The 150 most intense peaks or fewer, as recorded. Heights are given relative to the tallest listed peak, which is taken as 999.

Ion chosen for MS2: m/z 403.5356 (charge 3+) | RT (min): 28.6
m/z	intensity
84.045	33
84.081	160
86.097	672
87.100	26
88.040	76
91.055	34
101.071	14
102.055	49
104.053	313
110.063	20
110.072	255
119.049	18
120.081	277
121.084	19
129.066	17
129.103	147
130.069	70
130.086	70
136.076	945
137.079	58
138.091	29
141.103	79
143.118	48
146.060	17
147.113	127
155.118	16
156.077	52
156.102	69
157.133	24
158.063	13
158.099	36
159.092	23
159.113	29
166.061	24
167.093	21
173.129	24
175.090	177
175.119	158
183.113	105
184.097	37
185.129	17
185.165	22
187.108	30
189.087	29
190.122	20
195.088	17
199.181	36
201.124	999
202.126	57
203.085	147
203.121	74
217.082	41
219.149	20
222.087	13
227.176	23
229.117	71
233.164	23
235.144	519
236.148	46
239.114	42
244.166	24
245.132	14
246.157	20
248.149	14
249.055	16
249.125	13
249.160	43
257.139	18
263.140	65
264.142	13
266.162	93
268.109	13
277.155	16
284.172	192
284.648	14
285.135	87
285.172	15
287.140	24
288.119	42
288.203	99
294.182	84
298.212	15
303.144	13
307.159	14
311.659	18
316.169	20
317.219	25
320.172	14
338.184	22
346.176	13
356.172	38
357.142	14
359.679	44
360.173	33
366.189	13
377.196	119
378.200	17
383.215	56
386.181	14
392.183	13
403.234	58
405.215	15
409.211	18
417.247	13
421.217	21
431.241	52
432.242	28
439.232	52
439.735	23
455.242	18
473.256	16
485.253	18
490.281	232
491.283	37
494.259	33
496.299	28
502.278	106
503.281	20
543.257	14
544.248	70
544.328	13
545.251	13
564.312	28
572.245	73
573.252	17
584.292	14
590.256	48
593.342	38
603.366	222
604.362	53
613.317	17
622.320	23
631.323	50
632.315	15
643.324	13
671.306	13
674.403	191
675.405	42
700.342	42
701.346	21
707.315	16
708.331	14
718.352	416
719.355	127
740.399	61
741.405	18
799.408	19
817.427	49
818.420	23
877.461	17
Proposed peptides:
1) DLYVSEAFHK (confident, 99%)
Modified residues: none
Molecular formula: C56H81N13O17
Calculated mass: 1207.5873 Da
Precursor mass error: -2.0 ppm
Explained intensity: 60%
Bond coverage: 8 of 9
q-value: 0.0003
Interpreted peaks:
imm(E-H2O): 84.045
imm(K-NH3): 84.081
imm(L/I): 86.097
imm(L/I) M+1: 87.100
a1: 88.040
imm(E): 102.055
imm(H): 110.072
imm(F): 120.081
imm(F) M+1: 121.084
y1-H2O: 129.103
y1-NH3: 130.086
imm(Y): 136.076
imm(Y) M+1: 137.079
y1: 147.113
internal VS-CO: 159.113
internal VS: 187.108
internal SE-CO: 189.087
a2: 201.124
a2 M+1: 202.126
internal SE: 217.082
b2: 229.117
internal YV-CO: 235.144
internal YV-CO M+1: 236.148
internal LY-CO: 249.160
internal FH-CO: 257.139
internal YV: 263.140
internal YV M+1: 264.142
y2-H2O: 266.162
internal LY: 277.155
y2: 284.172
internal FH: 285.135
internal SEA: 288.119
y5-H2O++: 307.159
y5++: 316.169
internal AFH: 356.172
y6++: 359.679
b3: 392.183
y7++: 409.211
y3: 431.241
y3 M+1: 432.242
y4-NH3: 485.253
y4: 502.278
y4 M+1: 503.281
y5-H2O: 613.317
y5: 631.323
y6-H2O: 700.342
y6-H2O M+1: 701.346
b6: 707.315
y6: 718.352
y6 M+1: 719.355
y7-H2O: 799.408
y7: 817.427

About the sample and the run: Organism: Trichuris suis. Digestion protease: trypsin. Mass spectrometer used: Q Exactive.